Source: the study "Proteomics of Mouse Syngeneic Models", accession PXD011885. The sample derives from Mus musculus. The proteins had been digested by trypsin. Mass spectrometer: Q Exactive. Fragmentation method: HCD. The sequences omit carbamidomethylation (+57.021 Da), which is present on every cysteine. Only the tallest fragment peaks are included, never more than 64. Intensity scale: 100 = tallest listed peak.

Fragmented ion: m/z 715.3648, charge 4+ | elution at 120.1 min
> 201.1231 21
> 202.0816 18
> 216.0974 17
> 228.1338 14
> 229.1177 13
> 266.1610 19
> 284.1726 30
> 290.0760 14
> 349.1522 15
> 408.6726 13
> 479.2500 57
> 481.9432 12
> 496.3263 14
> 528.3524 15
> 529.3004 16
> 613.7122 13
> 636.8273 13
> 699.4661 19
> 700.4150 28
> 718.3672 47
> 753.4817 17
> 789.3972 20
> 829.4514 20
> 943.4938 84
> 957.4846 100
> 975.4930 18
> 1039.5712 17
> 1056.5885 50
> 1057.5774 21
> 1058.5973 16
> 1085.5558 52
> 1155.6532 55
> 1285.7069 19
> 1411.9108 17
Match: ISQACELHVAGFNFEVLNEGFLVHK
Conf.: 90%
Modified residues: only the fixed ones | Precursor mass error: +2.8 ppm | Explained intensity: 48% | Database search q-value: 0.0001 | Protein's organism: Mus musculus | Neutral mass: 2857.430 Da | Order not shown by the fragments: I1-S2, Q3-E6, L7-E15, G20-F21, L22-V23, H24-K25
Fragment matches:
> 201.1231 21 "b2"
> 202.0816 18 "?"
> 216.0974 17 "internal-SQ"
> 228.1338 14 "internal-LN"
> 229.1177 13 "internal-EV"
> 266.1610 19 "y2-H2O"
> 284.1726 30 "y2"
> 290.0760 14 "?"
> 349.1522 15 "?"
> 408.6726 13 "?"
> 479.2500 57 "?"
> 481.9432 12 "?"
> 496.3263 14 "y4"
> 528.3524 15 "?"
> 529.3004 16 "?"
> 613.7122 13 "?"
> 636.8273 13 "?"
> 699.4661 19 "?"
> 700.4150 28 "y6"
> 718.3672 47 "?"
> 753.4817 17 "?"
> 789.3972 20 "?"
> 829.4514 20 "y7"
> 943.4938 84 "y8"
> 957.4846 100 "?"
> 975.4930 18 "?"
> 1039.5712 17 "y9-NH3"
> 1056.5885 50 "y9"
> 1057.5774 21 "?"
> 1058.5973 16 "?"
> 1085.5558 52 "y19(2+)"
> 1155.6532 55 "y10"
> 1285.7069 19 "?"
> 1411.9108 17 "?"